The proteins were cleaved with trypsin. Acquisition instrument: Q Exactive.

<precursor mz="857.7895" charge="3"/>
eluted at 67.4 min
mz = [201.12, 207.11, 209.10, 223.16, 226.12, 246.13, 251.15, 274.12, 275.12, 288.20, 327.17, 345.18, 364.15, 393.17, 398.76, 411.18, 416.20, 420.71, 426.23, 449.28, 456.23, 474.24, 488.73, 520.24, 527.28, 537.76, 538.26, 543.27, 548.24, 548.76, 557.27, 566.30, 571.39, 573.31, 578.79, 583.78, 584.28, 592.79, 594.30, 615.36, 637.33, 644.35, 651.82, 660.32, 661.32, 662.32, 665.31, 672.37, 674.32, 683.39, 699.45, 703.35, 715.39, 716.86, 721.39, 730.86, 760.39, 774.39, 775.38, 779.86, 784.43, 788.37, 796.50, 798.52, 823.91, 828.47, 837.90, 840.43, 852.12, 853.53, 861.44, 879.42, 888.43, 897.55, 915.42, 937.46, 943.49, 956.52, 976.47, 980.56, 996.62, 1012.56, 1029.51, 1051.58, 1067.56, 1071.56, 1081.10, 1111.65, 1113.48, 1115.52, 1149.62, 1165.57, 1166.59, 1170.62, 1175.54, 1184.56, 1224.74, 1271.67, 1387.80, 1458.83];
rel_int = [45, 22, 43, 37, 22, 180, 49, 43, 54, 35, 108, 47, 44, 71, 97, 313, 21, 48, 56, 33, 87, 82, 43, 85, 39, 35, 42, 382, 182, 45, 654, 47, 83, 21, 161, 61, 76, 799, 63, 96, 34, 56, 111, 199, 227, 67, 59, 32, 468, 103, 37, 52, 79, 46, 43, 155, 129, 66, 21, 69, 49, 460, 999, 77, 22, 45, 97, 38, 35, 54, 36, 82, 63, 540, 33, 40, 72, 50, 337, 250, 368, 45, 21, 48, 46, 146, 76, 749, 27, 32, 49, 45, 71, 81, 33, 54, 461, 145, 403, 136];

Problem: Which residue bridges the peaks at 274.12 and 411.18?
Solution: Between the peaks lies a gap of 137.06, matching histidine (H), for which the residue mass is 137.06.

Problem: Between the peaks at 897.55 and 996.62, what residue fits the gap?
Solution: The difference is 99.07, which corresponds to valine (V), residue mass 99.07.

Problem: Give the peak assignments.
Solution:
| m/z | ion |
|---|---|
| 201.12 | int VT |
| 209.10 | int HA |
| 223.16 | int IH-CO |
| 226.12 | int PQ |
| 246.13 | a2 |
| 251.15 | int IH |
| 274.12 | b2 |
| 275.12 | int HH |
| 288.20 | y2 |
| 327.17 | int TPQ |
| 393.17 | b3-H2O |
| 398.76 | y7++ |
| 411.18 | b3 |
| 426.23 | int VTPQ |
| 449.28 | y8++ |
| 488.73 | b8++ |
| 520.24 | a4 |
| 548.24 | b4 |
| 557.27 | b9++ |
| 571.39 | y5 |
| 583.78 | b10-H2O++ |
| 584.28 | b10-H2O++ M+1 |
| 592.79 | b10++ |
| 661.32 | b5 |
| 665.31 | b11-H2O++ |
| 674.32 | b11++ |
| 699.45 | y6 |
| 730.86 | b12++ |
| 760.39 | b6 |
| 788.37 | b13++ |
| 796.50 | y7 |
| 837.90 | b14++ |
| 852.12 | precursor-NH3+++ |
| 861.44 | b7 |
| 879.42 | b15-H2O++ |
| 888.43 | b15++ |
| 897.55 | y8 |
| 976.47 | b8 |
| 996.62 | y9 |
| 1012.56 | y18++ |
| 1029.51 | b18++ |
| 1081.10 | y19++ |
| 1111.65 | y10 |
| 1149.62 | y20++ |
| 1184.56 | b10 |
| 1224.74 | y11 |
| 1387.80 | y12 |
| 1458.83 | y13 |

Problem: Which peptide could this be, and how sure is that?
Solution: C[Carbamidomethyl]IHHIVTDHAYIDVTPQGLILR
Confidence in the match: high, 99%
Another precursor seems to contribute: TFDWDAPVTPPATAAR, charge 2, m/z 858.42; its peaks: b3 364.15, y7 683.39, y8 784.43, y10 980.56, y11 1051.58